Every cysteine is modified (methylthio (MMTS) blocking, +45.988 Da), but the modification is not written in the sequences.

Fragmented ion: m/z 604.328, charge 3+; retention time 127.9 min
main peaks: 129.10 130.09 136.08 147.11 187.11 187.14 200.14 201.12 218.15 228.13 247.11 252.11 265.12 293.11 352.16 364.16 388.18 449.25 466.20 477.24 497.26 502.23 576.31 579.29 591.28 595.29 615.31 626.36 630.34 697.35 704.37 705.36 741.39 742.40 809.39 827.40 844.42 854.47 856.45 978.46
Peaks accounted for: {"147.11": "y1", "626.36": "y6", "741.39": "y7", "854.47": "y8", "697.35": "b6", "844.42": "b7", "129.10": "y1-H2O", "130.09": "y1-NH3", "827.40": "b7-NH3", "201.12": "a2"}
Match: DLKPENFLIDATGHIK
How sure: high
PTMs: none
Molecular formula: C82H131N21O25
Calculated mass: 1809.9625 Da
Share of listed intensity explained: 24%
Protein's organism: Saccharomyces cerevisiae

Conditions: The sample comes from Saccharomyces cerevisiae. Cleaved with trypsin. Measurements were performed with Q Exactive as the instrument.